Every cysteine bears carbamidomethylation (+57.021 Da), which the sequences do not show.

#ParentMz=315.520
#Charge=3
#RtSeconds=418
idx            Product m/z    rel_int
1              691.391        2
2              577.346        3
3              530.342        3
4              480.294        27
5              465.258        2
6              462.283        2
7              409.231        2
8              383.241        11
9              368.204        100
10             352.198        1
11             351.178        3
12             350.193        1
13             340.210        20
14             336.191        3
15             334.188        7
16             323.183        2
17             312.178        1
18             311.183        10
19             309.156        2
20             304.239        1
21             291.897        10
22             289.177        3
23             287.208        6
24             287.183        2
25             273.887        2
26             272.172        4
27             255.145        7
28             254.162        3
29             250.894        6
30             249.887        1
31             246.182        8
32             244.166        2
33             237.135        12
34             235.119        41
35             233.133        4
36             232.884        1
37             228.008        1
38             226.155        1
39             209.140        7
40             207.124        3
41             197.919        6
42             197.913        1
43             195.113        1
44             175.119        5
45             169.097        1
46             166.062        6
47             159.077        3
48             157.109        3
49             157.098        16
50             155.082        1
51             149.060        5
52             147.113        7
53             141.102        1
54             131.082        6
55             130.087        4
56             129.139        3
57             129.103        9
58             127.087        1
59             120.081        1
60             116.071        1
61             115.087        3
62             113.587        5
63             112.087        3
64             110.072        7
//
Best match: RPGGPPHVK
Reliability: firm, 99%
PTMs: none
Bond coverage: 7 of 8
Species: Homo sapiens
Peaks accounted for:
110.072 imm H
112.087 imm R-NH3
127.087 PG-CO internal
129.103 y1-H2O
130.087 y1-NH3
147.113 y1
155.082 PG internal
195.113 PP internal
207.124 PH-CO internal
233.133 b5^2
235.119 PH internal
237.135 b2-NH3
246.182 y2
254.162 b2
289.177 y5^2
309.156 PGGP internal
311.183 b3
334.188 PHV internal
340.210 a4
351.178 b4-NH3
368.204 b4
383.241 y3
462.283 y4-H2O
465.258 b5
480.294 y4
577.346 y5
691.391 y7

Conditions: The sample derives from Homo sapiens. Conditions of this sample: strain: HEK293; material: cells; fraction: 10. Peptides were generated by digestion with trypsin. The data were collected using HCD fragmentation.